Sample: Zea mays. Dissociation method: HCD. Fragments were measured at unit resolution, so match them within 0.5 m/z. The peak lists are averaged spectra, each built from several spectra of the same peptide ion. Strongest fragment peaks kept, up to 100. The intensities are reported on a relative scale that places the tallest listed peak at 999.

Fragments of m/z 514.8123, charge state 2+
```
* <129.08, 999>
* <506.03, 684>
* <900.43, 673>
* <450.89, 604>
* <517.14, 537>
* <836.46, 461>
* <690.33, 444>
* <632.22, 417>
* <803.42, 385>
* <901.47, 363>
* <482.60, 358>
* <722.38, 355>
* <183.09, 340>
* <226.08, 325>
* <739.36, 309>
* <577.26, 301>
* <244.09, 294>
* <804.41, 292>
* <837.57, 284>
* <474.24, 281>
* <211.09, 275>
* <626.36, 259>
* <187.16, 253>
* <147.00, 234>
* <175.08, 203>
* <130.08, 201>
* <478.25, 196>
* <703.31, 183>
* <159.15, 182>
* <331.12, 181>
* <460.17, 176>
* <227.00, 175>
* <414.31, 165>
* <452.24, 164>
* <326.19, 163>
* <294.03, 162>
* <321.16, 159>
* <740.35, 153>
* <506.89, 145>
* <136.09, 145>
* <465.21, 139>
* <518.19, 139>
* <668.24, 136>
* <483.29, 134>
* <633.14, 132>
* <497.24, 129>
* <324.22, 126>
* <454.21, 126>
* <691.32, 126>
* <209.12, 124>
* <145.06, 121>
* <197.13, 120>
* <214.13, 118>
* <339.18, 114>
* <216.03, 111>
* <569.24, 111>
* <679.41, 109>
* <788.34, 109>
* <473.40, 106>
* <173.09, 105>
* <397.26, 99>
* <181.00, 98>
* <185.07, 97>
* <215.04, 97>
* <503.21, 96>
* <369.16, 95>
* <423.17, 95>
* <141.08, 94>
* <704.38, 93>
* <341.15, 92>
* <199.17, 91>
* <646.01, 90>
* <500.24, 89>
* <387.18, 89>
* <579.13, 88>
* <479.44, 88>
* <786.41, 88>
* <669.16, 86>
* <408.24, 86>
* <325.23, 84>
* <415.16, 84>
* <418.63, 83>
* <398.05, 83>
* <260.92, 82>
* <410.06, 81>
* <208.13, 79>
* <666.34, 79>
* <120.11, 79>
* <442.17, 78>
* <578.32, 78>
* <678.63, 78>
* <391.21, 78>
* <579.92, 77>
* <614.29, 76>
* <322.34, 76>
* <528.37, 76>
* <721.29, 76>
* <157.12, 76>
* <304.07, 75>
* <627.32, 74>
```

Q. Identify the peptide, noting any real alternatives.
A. KPLIVM[+15.9949]SPK
Confidence: near certain

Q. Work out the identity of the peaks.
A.
129.08: y1-H2O
147.00: y1
208.13: b2-H2O
209.12: b2-NH3
226.08: b2
244.09: y2
321.16: b3-H2O
331.12: y3
339.18: b3
450.89: y8++
452.24: b4
460.17: y4-H2O
478.25: y4
506.03: precursor-H2O++
577.26: y5
578.32: y5 isotope
690.33: y6
691.32: y6 isotope
786.41: y7-NH3
803.42: y7
900.43: y8
901.47: y8 isotope

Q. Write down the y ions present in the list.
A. y1, y2, y3, y4, y5, y6, y7 and y8.

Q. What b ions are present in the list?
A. b2, b3 and b4.

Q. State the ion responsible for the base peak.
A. m/z 129.08 is labelled y1-H2O, which refers to the last residue (K), charge 1+ after loss of water.